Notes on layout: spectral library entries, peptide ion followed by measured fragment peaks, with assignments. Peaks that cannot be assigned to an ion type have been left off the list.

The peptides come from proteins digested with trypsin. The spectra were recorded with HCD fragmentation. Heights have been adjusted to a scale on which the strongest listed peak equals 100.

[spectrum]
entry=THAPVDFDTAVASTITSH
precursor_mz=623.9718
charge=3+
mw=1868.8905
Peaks
120.081, 100 [F immonium]; 156.077, 90 [y_1]; 966.437, 81 [b_9-H2O]
243.109, 77 [y_2]; 110.071, 75 [H immonium]; 310.151, 74 [b_3]
716.357, 72 [y_7]; 621.297, 72 [b_6]; 344.157, 66 [y_3]
1055.477, 61 [b_10]; 239.114, 59 [b_2]; 143.118, 49 [int AV-CO]
883.396, 49 [b_8]; 645.319, 48 [y_6]; 225.098, 48 [y_2-H2O]
483.720, 47 [b_9-H2O^2]; 574.249, 39 [int PVDFD]; 492.723, 37 [b_9^2]
263.103, 35 [int DF]; 815.427, 34 [y_8]; 768.366, 33 [b_7]
171.113, 31 [int AV]; 457.241, 30 [y_4]; 984.446, 28 [b_9]
479.177, 28 [int DFDT]; 506.272, 27 [b_5]; 519.243, 20 [b_10-H2O^2]
Confidence in the match: almost certain, 99%

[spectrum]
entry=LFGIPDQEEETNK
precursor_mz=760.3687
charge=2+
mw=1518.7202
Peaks
1089.470, 100 [y_9]; 318.182, 93 [b_3]; 120.081, 84 [F immonium]
233.165, 55 [a_2]; 261.160, 48 [b_2]; 545.239, 21 [y_9^2]
183.149, 12 [int IP-CO]; 877.391, 11 [y_7]; 1259.576, 10 [b_11]
728.274, 10 [int PDQEEE]; 992.418, 9 [y_8]; 129.102, 9 [y_1-H2O]
1072.444, 8 [y_9-NH3]; 620.290, 8 [y_5]; 362.205, 8 [y_3]
341.146, 7 [int PDQ]; 599.231, 7 [int PDQEE]; 470.189, 7 [int PDQE]
1071.459, 6 [y_9-H2O]; 211.145, 6 [int IP]; 101.071, 6 [Q immonium]
491.248, 6 [y_4]; 749.331, 5 [y_6]; 147.113, 5 [y_1]
860.369, 5 [y_7-NH3]; 213.087, 4 [int PD]; 290.188, 4 [a_3]
205.097, 3 [int FG]
Confidence in the match: almost certain, 99%

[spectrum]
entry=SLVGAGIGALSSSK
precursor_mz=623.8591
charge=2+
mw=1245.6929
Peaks
173.129, 100 [a_2]; 947.515, 71 [y_11]; 201.123, 71 [b_2]
649.351, 50 [y_7]; 819.458, 33 [y_9]; 408.209, 22 [y_4]
1046.583, 20 [y_12]; 890.495, 17 [y_10]; 521.294, 13 [y_5]
157.097, 12 [int VG]; 129.102, 12 [y_1-H2O]; 762.436, 10 [y_8]
592.331, 8 [y_6]; 147.113, 8 [y_1]; 299.170, 7 [int GAGI]
321.176, 7 [y_3]; 143.118, 7 [int GI-CO]; 157.134, 7 [int AL-CO]
234.145, 6 [y_2]; 185.165, 5 [int LV-CO]; 357.214, 5 [b_4]
339.203, 4 [b_4-H2O]; 101.071, 4 [int GA-CO]; 929.503, 4 [y_11-H2O]
185.128, 4 [int AL]; 242.150, 4 [int AGI]; 329.182, 4 [int GALS]
285.156, 4 [int VGAG]; 228.135, 4 [int VGA]; 129.066, 4 [int GA]
130.086, 4 [y_1-NH3]; 282.181, 4 [b_3-H2O]; 300.192, 3 [b_3]
183.113, 3 [b_2-H2O]; 467.262, 3 [b_6-H2O]; 614.850, 3 [precursor-H2O^2]
171.113, 3 [int GI]; 213.160, 3 [int LV]; 485.274, 2 [b_6]
801.443, 2 [y_9-H2O]
Confidence in the match: highly likely, 90%

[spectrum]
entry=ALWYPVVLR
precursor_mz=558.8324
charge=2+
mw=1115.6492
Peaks
583.393, 100 [y_5]; 159.092, 82 [W immonium]; 746.456, 44 [y_6]
932.535, 34 [y_7]; 157.134, 27 [a_2]; 322.155, 16 [int WY-CO]
175.119, 13 [y_1]; 292.200, 10 [y_5^2]; 185.129, 9 [b_2]
371.208, 8 [b_3]; 197.129, 7 [int PV]; 136.076, 5 [Y immonium]
486.339, 5 [y_4]; 169.134, 5 [int PV-CO]; 296.197, 4 [int PVV]
387.272, 4 [y_3]; 566.366, 4 [y_5-NH3]; 300.170, 3 [int LW]
271.176, 2 [y_2-NH3]; 158.092, 2 [y_1-NH3]; 350.149, 2 [int WY]
729.430, 2 [y_6-NH3]; 370.245, 2 [y_3-NH3]; 288.203, 2 [y_2]
458.257, 2 [y_7-NH3^2]; 360.193, 2 [int YPV]; 373.731, 1 [y_6^2]
Confidence in the match: almost certain, 99%